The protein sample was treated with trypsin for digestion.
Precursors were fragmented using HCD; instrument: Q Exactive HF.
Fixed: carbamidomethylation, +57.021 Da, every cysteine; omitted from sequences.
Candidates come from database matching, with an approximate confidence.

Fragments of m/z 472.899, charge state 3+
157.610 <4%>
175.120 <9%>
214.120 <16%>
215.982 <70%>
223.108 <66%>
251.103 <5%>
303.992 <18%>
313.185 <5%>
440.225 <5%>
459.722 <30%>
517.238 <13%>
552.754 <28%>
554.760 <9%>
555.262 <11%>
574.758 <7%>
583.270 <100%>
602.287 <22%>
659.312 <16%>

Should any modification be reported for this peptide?
The answer is no.

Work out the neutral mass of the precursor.
Taking the proton mass 1.00728 off the m/z and then multiplying by 3 gives 1415.675 Da.

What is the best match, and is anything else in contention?
- VNVADGASEENRR (prob. 0.99)

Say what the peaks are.
y1+ = 175.120; b2+ = 214.120; b3+ = 313.185; y8++ = 459.722; y9++ = 517.238; y10++ = 552.754; y11++ = 602.287; y12++ = 659.312

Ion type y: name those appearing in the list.
y1, y8, y9, y10, y11 and y12.

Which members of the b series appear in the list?
b2 and b3.

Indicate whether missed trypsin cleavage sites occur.
1, C-terminal to R12.